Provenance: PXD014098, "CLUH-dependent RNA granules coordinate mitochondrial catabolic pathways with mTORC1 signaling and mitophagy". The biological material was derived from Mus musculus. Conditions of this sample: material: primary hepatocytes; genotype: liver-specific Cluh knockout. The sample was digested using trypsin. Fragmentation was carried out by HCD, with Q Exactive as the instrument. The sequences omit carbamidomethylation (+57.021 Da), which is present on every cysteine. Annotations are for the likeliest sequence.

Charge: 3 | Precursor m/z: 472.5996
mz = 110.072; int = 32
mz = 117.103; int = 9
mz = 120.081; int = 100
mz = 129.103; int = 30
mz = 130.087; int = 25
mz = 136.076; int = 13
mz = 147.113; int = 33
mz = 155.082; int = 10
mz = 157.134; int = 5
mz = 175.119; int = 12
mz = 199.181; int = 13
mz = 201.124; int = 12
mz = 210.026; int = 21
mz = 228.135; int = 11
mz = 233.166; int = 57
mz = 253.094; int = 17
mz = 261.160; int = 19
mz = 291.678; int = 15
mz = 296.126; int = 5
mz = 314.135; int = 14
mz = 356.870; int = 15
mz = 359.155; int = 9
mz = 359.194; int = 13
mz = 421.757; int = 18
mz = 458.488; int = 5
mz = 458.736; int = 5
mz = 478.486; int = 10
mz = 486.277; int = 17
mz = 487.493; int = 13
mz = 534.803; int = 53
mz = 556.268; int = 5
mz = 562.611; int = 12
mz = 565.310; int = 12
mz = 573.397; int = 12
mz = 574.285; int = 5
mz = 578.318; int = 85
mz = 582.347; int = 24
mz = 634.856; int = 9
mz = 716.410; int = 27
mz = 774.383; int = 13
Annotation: {"y(1)": 175.12, "y(5)": 582.35, "y(5)^2": 291.68, "y(7)^2": 421.76, "y(8)^2": 486.28, "y(9)^2": 534.80, "y(9)^3": 356.87, "y(10)^2": 578.32, "y(11)^2": 634.86, "b(2)": 261.16, "b(5)": 574.29, "a(2)": 233.17, "internal LS": 201.12, "internal SPE-H2O": 296.13, "internal SPE": 314.14, "Imm-F": 120.08}
Call: FLSPEFIPPRGR (confidence 99%)
PTMs: none
Chemical formula: C67H102N18O16
Precursor mass error: +3.4 ppm
Cleavages seen: 7 of 11
Protein's organism: Mus musculus
Residues whose order the peaks leave open: F6-I7, P8-G11